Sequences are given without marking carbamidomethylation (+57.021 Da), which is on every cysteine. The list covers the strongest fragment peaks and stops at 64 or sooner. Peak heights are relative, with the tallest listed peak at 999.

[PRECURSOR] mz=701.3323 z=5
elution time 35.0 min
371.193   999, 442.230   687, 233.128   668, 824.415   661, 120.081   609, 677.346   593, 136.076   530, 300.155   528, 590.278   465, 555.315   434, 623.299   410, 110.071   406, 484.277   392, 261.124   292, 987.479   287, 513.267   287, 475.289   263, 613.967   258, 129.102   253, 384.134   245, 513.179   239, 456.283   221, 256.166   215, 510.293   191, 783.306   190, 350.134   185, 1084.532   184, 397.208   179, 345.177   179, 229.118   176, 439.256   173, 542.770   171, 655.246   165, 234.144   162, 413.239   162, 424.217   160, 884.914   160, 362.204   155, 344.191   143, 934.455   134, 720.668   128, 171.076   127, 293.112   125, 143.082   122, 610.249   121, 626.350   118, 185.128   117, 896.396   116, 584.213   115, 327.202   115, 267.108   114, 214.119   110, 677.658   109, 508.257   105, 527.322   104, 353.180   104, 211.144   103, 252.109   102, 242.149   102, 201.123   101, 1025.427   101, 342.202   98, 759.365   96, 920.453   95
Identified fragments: 234.144 = y2, 362.204 = y3, 475.289 = y4, 677.346 = y6, 824.415 = y7, 987.479 = y8, 1084.532 = y9, 542.770 = y9^2, 384.134 = b3, 513.179 = b4, 584.213 = b5, 655.246 = b6, 783.306 = b7, 896.396 = b8, 1025.427 = b9, 759.365 = b13^2, 884.914 = b15^2, 590.278 = b15^3, 934.455 = b16^2, 623.299 = b16^3, 677.658 = b17^3, 720.668 = b18^3, 129.102 = y1-H2O, 344.191 = y3-H2O, 345.177 = y3-NH3, 143.082 = AA internal, 201.123 = DL-CO internal, 214.119 = NV internal, 229.118 = DL internal, 233.128 = PY-CO internal, 242.149 = QL internal, 252.109 = HN internal, 261.124 = PY internal, 267.108 = HE internal, 293.112 = YE internal, 350.134 = FSD internal, 353.180 = QLE-H2O internal, 371.193 = QLE internal, 442.230 = AQLE internal, 610.249 = PYFSD internal, 110.071 = imm H, 120.081 = imm F, 136.076 = imm Y
Call: MDHEAAQLEKQHVHNVYESTAPYFSDLQSK
Reliability: 0.99
Modified residues: none
Chemical formula: C153H228N42O51S
Theoretical neutral mass: 3501.6259 Da
Precursor error: -0.2 ppm
Bonds covered: 19 of 29
Order taken from the database: M1-H3, K10-V13, H14-N15, S19-A21, S25-D26, S29-K30

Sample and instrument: Conditions of this sample: run type: standard. Fragmentation = HCD. Sample: chemically synthesised peptides.